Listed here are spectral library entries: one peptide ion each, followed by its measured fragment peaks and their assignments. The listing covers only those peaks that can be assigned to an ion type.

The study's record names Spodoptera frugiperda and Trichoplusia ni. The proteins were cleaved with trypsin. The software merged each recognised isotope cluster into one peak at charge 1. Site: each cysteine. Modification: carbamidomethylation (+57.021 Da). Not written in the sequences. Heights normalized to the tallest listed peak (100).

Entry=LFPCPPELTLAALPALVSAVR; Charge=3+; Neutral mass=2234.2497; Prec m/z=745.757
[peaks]
	812.501 100% (y8)
	996.622 10% (y10)
	925.582 7% (y9)
	644.413 7% (y6)
	233.166 7% (a2)
	531.325 5% (y5)
	261.160 5% (b2)
	1067.664 5% (y11)
	715.445 4% (y7)
	120.081 3% (imm(F))
	1055.529 3% (b9)
	169.097 2% (PA internal)
	694.326 2% (b6-H2O)
	282.181 2% (ALP internal)
	432.256 2% (y4)
	1310.687 2% (b12)
	794.481 1% (y8-H2O)
	258.092 1% (PC internal)
	324.157 1% (PPE internal)
	381.252 1% (PALV internal)
Match probability: 0.99

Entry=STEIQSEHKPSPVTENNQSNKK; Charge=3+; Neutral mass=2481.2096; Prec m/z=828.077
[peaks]
	1442.724 100% (y13)
	2482.216 45% (parent)
	1062.519 44% (y9)
	300.119 43% (b3-H2O)
	2033.993 42% (y18-H2O)
	1923.957 41% (y17)
	318.130 36% (b3)
	1258.635 35% (y11)
	171.076 22% (b2-H2O)
	1083.054 18% (y19++)
	832.435 18% (y7)
	266.162 15% (HK internal)
	2294.139 14% (y20)
	1040.502 14% (b9)
	189.088 12% (b2)
	1570.822 11% (y14)
	961.466 11% (y8)
	1906.939 10% (y17-NH3)
	1707.869 10% (y15)
	161.092 9% (a2)
	129.103 9% (y1-H2O)
	482.237 8% (SEHK internal)
	476.284 8% (y4)
	1161.583 7% (y10)
	1074.530 7% (y19-NH3++)
	354.142 6% (SEH internal)
	431.214 6% (b4)
	197.129 5% (PV internal)
	1045.490 5% (y9-NH3)
	1345.672 5% (y12)
	912.411 5% (b8)
	169.133 5% (PV-CO internal)
	403.220 4% (a4)
	718.386 3% (y6)
	231.098 3% (TE internal)
	1224.589 2% (b11)
	531.764 2% (y9++)
	1139.061 2% (y20-NH3++)
	275.209 2% (y2)
	267.109 2% (EH internal)
Match probability: 0.99

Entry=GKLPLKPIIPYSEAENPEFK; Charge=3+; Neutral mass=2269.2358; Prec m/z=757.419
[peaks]
	1050.475 100% (y9)
	960.664 67% (b9)
	129.103 62% (y1-H2O)
	1310.595 59% (y11)
	186.124 43% (b2)
	662.461 43% (PLKPII internal)
	520.277 39% (y4)
	834.401 35% (y7)
	339.239 34% (KLP internal)
	281.197 28% (b3-H2O)
	299.209 27% (b3)
	294.182 24% (y2)
	452.325 23% (KLPL internal)
	634.320 21% (y5)
	1213.536 21% (y10)
	1633.800 19% (y14)
	847.578 19% (b8)
	324.231 17% (LPL internal)
	963.449 14% (y8)
	655.800 10% (y11++)
	549.377 9% (PLKPI internal)
	763.355 8% (y6)
	136.076 7% (imm(Y))
	147.112 7% (y1)
	1293.571 7% (y11-NH3)
	677.282 6% (PYSEAE internal)
	348.155 6% (PYS internal)
	509.344 6% (b5)
Match probability: 0.99

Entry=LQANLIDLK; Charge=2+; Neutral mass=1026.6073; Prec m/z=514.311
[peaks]
	786.472 100% (y7)
	242.151 28% (b2)
	260.196 26% (y2)
	897.511 25% (y8-NH3)
	375.224 20% (y3)
	715.438 18% (y6)
	225.123 17% (b2-NH3)
	488.309 14% (y4)
	448.765 13% (y8-H2O++)
	299.173 11% (ANL internal)
	147.113 10% (y1)
	129.102 6% (y1-H2O)
	914.529 5% (y8)
	313.188 5% (b3)
	601.400 4% (y5)
	130.086 4% (y1-NH3)
	186.087 3% (AN internal)
Match probability: 0.99

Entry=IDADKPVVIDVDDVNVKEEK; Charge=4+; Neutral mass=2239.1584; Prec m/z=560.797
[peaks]
	1075.532 100% (y9)
	1289.627 88% (y11)
	838.466 70% (b8)
	2127.094 49% (y19)
	229.118 48% (b2)
	746.404 45% (y6)
	129.102 43% (y1-H2O)
	960.496 33% (y8)
	849.455 29% (y15++)
	1174.600 25% (y10)
	187.108 23% (DV-CO internal)
	201.122 23% (a2)
	533.294 20% (y4)
	701.857 18% (y12++)
	739.400 18% (b7)
	845.478 16% (y7)
	330.132 15% (DVD internal)
	276.156 13% (y2)
	215.103 13% (DV internal)
	296.197 12% (PVV internal)
	258.144 8% (y2-H2O)
	312.156 8% (b6-NH3++)
	1402.696 8% (y12)
	244.130 7% (DK internal)
	130.086 6% (y1-NH3)
	197.127 6% (PV internal)
	169.134 6% (PV-CO internal)
	1058.503 6% (y9-NH3)
	445.155 5% (DVDD internal)
	423.242 5% (y7++)
	632.357 5% (y5)
	147.112 4% (y1)
	640.331 4% (b6)
Match probability: 0.99